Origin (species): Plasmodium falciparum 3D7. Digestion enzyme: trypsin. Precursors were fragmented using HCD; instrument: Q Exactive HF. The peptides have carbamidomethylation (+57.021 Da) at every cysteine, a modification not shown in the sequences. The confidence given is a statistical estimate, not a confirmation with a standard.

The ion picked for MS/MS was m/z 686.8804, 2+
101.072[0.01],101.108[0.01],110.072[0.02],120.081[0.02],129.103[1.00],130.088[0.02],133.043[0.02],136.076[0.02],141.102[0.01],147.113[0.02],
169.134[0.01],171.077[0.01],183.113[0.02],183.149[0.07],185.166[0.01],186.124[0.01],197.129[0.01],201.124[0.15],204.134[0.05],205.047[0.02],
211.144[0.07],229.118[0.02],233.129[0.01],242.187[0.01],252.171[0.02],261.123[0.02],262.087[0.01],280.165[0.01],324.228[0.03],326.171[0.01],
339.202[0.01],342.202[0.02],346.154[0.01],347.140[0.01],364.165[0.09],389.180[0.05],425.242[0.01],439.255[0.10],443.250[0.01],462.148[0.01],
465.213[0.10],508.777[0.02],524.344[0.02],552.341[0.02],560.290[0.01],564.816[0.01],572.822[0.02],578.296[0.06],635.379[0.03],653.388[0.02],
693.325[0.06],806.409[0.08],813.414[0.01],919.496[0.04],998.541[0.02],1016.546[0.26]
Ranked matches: {"DIKPLLDLTCGK": 0.99}
Chemical formula: C60H105N15O19S; Mass error: +2.2 ppm; Matched intensity: 81%; Bond coverage: 10 of 11; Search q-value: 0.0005; Species: Plasmodium falciparum; Measured neutral mass: 1371.746 Da
Annotated peaks: 129.103 y(1)-H2O, 1016.546 y(9), 201.124 a(2), 465.213 y(4), 439.255 internal PLLD, 364.165 y(3), 806.409 y(7), 578.296 y(5), 693.325 y(6), 204.134 y(2), 919.496 y(8), 324.228 internal PLL, 147.113 y(1), 572.822 y(10)++, 229.118 b(2), 998.541 y(9)-H2O, 653.388 internal PLLDLT, 552.341 internal PLLDL, 130.088 y(1)-NH3, 508.777 y(9)++, 133.043 Imm-C(cam), 342.202 internal LLD, 101.108 Imm-K, 339.202 b(3)-H2O, 186.124 y(2)-H2O, 346.154 y(3)-H2O, 560.290 y(5)-H2O, 443.250 internal LDLT, 347.140 y(3)-NH3